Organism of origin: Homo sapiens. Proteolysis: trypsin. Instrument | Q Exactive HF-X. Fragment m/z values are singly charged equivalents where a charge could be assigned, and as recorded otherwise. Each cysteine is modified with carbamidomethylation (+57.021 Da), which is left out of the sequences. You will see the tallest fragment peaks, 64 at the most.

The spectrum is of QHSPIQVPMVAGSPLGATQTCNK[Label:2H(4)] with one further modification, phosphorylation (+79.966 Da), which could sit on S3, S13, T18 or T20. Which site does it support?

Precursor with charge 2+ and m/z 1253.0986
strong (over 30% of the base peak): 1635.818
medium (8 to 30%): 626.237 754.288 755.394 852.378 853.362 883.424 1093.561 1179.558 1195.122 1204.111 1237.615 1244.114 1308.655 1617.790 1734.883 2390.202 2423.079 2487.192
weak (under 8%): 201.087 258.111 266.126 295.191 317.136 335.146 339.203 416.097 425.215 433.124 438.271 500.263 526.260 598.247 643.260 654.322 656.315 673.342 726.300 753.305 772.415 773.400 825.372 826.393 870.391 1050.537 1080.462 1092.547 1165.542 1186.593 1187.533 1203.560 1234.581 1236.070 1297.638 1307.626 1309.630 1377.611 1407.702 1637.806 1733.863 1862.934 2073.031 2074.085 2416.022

The modification is placed on S3, which gives QHS[Phospho]PIQVPMVAGSPLGATQTCNK[Label:2H(4)]. It is S3, and not S13, that fits y12 at 1237.615, y16 at 1635.818 and y17 at 1734.883. It is S3, and not T18, that fits y10 at 1093.561, y12 at 1237.615 and y16 at 1635.818. y10 at 1093.561, y12 at 1237.615 and y16 at 1635.818 can be matched with the modification on S3, but not with it on T20.

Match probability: 0.99
Fragment assignments: 425.215 y3 | 526.260 y4 | 654.322 y5 | 826.393 y7 | 883.424 y8 | 1093.561 y10 | 1237.615 y12 | 1308.655 y13 | 1635.818 y16 | 1734.883 y17 | 1862.934 y18 | 266.126 b2 | 433.124 b3 | 643.260 b5 | 870.391 b7 | 1617.790 y16-H2O | 335.146 b3-H3PO4 | 416.097 b3-NH3 | 626.237 b5-NH3 | 673.342 b6-H3PO4 | 753.305 b6-H2O | 754.288 b6-NH3 | 772.415 b7-H3PO4 | 852.378 b7-H2O | 853.362 b7-NH3 | 1080.462 b9-H2O | 1204.111 parent-H3PO4(2+) | 339.203 internal-PIQ | 438.271 internal-PIQV